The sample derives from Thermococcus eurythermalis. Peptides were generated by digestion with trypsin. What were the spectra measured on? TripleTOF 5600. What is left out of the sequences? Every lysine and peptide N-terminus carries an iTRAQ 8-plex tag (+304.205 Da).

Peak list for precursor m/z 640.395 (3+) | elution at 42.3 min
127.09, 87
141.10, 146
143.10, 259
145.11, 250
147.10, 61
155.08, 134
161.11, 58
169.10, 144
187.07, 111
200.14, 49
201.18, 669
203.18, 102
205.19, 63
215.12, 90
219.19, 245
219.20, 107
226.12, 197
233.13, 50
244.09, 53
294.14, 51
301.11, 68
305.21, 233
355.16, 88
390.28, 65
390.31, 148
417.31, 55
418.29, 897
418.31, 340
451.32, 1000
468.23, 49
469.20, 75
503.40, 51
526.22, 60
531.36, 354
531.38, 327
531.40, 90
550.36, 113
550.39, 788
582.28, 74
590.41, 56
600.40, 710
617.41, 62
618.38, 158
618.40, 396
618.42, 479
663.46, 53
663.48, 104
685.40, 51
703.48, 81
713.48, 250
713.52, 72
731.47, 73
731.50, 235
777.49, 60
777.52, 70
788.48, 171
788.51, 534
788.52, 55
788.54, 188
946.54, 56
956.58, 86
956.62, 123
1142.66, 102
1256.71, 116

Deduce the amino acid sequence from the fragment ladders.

Taking the precursor at m/z 640.395 with its charge of 3+, we get a neutral mass of 1918.163 Da.

Start at 19.018 (water plus a proton) and follow the y series from the C-terminus:
y1 451.32: +432.30 = K(+304.21)
y2 550.39: +99.07 = V
y3 663.48: +113.09 = L/I
y4 777.52: +114.04 = N
Subtract the last y ion from the whole peptide (MH+): 1141.65 = unidentified residues

The b series is read from the N-terminus and starts from a proton (1.007):
b1 418.29: +417.28 = L/I with the terminal +304.21
b2 531.38: +113.09 = L/I
b3 618.42: +87.04 = S
b4 731.50: +113.08 = L/I
b5 788.52: +57.02 = G
b7 956.62: +168.10 = a gap that could be A + P
b 1256.71: +300.09 = unidentified residues
Step from the last b ion to MH+ less water: 644.45 = unidentified residues

Across the two ladders, b 956.62 to the complement of y 777.52: 186.04 = unidentified residues

From these steps alone: LLSLG<168.10><186.04>NLVK. Any L could be I.

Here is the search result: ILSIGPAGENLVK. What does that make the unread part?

168.10: PA, 168.090 by calculation
186.04: GE, 186.064 by calculation
Its calculated mass is 1918.171 Da, and the precursor gives 1918.163.

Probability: 99%
Peak assignments: {"127.09": "internal-GP-CO", "141.10": "internal-PA-CO", "155.08": "internal-GP", "169.10": "internal-PA", "187.07": "internal-GE", "226.12": "internal-GPA", "244.09": "internal-EN", "301.11": "internal-GEN", "305.21": "intact tag", "355.16": "internal-PAGE", "390.31": "a1", "418.29": "b1", "451.32": "y1", "469.20": "internal-PAGEN", "503.40": "a2", "531.38": "b2", "550.39": "y2", "582.28": "internal-PAGENL", "590.41": "a3", "600.40": "b3-H2O", "618.42": "b3", "663.48": "y3", "713.48": "b4-H2O", "731.50": "b4", "777.52": "y4", "788.52": "b5", "946.54": "y6-NH3", "956.62": "b7", "1142.66": "b9", "1256.71": "b10"}